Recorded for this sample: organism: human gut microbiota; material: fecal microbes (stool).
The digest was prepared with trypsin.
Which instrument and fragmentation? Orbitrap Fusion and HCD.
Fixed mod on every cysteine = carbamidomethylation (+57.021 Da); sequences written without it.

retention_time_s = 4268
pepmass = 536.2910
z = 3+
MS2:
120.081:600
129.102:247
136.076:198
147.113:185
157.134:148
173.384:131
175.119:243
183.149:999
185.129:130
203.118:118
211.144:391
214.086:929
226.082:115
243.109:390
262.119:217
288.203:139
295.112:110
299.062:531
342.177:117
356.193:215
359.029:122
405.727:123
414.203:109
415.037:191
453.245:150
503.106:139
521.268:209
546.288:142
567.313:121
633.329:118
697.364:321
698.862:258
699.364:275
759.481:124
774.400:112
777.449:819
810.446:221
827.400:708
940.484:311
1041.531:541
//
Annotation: 175.12 [y1+] | 183.15 [a2+] | 211.14 [b2+] | 288.20 [y2+] | 342.18 [y5++] | 356.19 [internal INQ] | 414.20 [y7++] | 453.25 [b4+] | 521.27 [y9++] | 546.29 [y4+] | 633.33 [y11-NH3++] | 698.86 [y12++] | 699.36 [y12++ isotope] | 827.40 [y7+] | 940.48 [y8+] | 1041.53 [y9+]
Match: PINQITIGSHEELR, probability 99%
Precursor error: +2.3 ppm
Matched intensity: 44%
Bonds covered: 9 of 13
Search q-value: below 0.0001
Measured neutral mass: 1605.851 Da
Order not fixed by the main ion series: P1-I2, N3-Q4, G8-S9